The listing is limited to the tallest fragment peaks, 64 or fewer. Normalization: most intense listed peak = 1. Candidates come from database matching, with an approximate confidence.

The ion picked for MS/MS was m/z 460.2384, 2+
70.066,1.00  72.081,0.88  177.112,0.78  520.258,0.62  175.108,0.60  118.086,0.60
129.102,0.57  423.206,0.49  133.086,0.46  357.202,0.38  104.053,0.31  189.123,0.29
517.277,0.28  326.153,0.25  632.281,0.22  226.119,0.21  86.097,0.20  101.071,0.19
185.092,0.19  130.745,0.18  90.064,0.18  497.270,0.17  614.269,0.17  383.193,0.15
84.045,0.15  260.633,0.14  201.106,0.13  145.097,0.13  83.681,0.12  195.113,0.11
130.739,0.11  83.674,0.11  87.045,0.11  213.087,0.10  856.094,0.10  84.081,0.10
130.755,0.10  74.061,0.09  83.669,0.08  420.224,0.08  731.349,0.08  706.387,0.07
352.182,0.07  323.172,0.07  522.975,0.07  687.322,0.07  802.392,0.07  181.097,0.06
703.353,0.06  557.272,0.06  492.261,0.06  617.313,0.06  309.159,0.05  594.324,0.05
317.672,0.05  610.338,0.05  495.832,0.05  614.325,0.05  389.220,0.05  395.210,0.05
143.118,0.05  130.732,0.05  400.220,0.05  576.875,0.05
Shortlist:
  MPPPPPQGV: 0.98
Modified residues: none; Calculated monoisotopic mass: 918.4633 Da; Error: -1.2 ppm; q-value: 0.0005; Species: Homo sapiens; Neutral mass: 918.462 Da; Order not fixed by the main ion series: M1-P3
Annotated peaks: imm P (70.066) | imm V (72.081) | imm Q-NH3 (84.045) | imm Q (101.071) | imm M (104.053) | y1 (118.086) | y2 (175.108) | int. PP (195.113) | a2 (201.106) | int. PQ (226.119) | int. PPQ (323.172) | b3 (326.153) | y4-NH3 (383.193) | int. PPPP (389.220) | a4 (395.210) | y4 (400.220) | int. PPPQ (420.224) | b4 (423.206) | a5 (492.261) | y5 (497.270) | int. PPPPQ (517.277) | b5 (520.258) | y6 (594.324) | int. PPPPPQ (614.325) | b6 (617.313) | b8 (802.392)

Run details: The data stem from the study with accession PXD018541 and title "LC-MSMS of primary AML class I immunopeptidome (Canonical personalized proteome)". Sample: Homo sapiens. Recorded for this sample: material: leukemic blasts; clinical group: acute myeloid leukemia; extract: MHC class I peptides. No digest: the peptides were measured without adding a protease. Which instrument? Q Exactive HF.